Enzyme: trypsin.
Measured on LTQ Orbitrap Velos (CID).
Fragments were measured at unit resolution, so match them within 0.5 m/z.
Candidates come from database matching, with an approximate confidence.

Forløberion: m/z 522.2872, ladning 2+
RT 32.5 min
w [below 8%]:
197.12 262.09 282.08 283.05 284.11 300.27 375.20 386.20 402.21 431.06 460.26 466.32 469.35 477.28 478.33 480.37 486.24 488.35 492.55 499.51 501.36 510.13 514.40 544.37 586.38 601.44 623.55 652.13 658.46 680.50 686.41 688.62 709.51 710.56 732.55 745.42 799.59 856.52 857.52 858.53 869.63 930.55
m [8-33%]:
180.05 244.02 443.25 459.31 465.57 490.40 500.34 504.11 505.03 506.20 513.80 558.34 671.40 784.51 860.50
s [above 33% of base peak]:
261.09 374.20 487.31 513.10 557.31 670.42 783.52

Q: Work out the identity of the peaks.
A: 386.20 = y3+, 443.25 = y4+, 500.34 = y5+, 557.31 = y6+, 670.42 = y7+, 783.52 = y8+, 930.55 = y9+, 261.09 = b2+, 374.20 = b3+, 487.31 = b4+, 544.37 = b5+, 601.44 = b6+, 658.46 = b7+, 869.63 = b9+, 469.35 = b4-H2O+, 459.31 = a4+, 513.10 = precursor-H2O++, 375.20 = b3+ M+1, 488.35 = b4+ M+1, 501.36 = y5+ M+1, 558.34 = y6+ M+1, 671.40 = y7+ M+1, 784.51 = y8+ M+1

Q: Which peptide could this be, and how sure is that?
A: IM[+15.9949]ILGGGPNR
Estimated probability: 99%

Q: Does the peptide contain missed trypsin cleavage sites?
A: None.

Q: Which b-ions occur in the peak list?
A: b2, b3, b4, b5, b6, b7 and b9.